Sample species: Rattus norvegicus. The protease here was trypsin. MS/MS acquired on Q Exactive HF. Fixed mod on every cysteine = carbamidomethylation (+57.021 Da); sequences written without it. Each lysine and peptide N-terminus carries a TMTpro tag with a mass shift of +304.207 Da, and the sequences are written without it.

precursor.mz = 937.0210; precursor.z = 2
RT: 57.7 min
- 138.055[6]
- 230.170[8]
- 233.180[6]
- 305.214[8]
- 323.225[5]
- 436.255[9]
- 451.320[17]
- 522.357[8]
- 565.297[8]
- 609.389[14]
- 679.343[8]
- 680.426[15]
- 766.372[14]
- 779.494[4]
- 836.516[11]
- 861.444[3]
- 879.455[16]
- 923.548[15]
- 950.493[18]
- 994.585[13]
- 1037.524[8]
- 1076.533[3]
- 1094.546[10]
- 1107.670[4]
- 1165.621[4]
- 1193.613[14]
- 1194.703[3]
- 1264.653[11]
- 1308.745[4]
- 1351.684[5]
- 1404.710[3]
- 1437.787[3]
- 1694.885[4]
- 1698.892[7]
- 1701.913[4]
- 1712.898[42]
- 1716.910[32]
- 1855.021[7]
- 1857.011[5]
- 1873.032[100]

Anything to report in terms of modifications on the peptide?
Modifications to report: none.

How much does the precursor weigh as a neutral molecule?
(m/z − 1.00728) × 2 = 1872.027 Da.

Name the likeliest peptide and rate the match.
MENSLASGVASAK [0.99]

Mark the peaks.
whole tag at 305.214, b1 at 436.255, y1 at 451.320, y2 at 522.357, b2 at 565.297, y3 at 609.389, b3 at 679.343, y4 at 680.426, b4 at 766.372, y5 at 779.494, y6 at 836.516, b5-18 at 861.444, b5 at 879.455, y7 at 923.548, b6 at 950.493, y8 at 994.585, b7 at 1037.524, b8-18 at 1076.533, b8 at 1094.546, y9 at 1107.670, a9 at 1165.621, b9 at 1193.613, y10 at 1194.703, b10 at 1264.653, y11 at 1308.745, b11 at 1351.684, b12-18 at 1404.710, y12 at 1437.787, parent at 1873.032

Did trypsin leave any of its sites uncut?
Zero missed sites.

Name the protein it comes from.
Spliceosome associated factor 3, U4/U6 recycling protein (Sart3, D3ZAS8), residues 664 to 676.